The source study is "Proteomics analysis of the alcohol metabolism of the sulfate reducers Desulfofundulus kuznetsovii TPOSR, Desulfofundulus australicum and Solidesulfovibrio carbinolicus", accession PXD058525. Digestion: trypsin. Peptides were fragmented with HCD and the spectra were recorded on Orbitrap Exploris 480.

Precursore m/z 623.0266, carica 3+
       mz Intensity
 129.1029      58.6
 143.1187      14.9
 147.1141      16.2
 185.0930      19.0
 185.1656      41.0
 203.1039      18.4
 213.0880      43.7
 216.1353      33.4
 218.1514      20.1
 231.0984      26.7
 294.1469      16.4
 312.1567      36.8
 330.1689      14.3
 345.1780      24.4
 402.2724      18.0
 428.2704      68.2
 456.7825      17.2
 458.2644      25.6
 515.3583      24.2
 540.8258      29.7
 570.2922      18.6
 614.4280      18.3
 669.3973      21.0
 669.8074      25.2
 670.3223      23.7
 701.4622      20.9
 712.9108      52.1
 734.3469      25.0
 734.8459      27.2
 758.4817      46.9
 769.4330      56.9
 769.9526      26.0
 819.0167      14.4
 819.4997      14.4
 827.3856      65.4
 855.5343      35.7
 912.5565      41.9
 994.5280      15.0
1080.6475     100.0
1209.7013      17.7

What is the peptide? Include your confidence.
ETVISKEPAGPGSVIALAK
Reliability: 0.99
Alternative assignments: none found

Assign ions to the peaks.
m/z 147.1141: y1
m/z 218.1514: y2
m/z 402.2724: y4
m/z 515.3583: y5
m/z 614.4280: y6
m/z 701.4622: y7
m/z 758.4817: y8
m/z 855.5343: y9
m/z 428.2704: y9^2+
m/z 912.5565: y10
m/z 456.7825: y10^2+
m/z 1080.6475: y12
m/z 540.8258: y12^2+
m/z 1209.7013: y13
m/z 669.3973: y14^2+
m/z 712.9108: y15^2+
m/z 231.0984: b2
m/z 330.1689: b3
m/z 129.1029: y1-18
m/z 213.0880: b2-18
m/z 312.1567: b3-18
m/z 994.5280: b10-18
m/z 203.1039: a2
m/z 216.1353: internal SK
m/z 345.1780: internal SKE
m/z 458.2644: internal ISKE

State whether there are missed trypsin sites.
missed=1; after K6.

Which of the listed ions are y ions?
y1, y2, y4, y5, y6, y7, y8, y9, y10, y12, y13, y14 and y15.

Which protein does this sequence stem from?
Elongation factor G (C3Y92_19550, A0A4P6HPS9, Solidesulfovibrio carbinolicus), residues 355 to 373.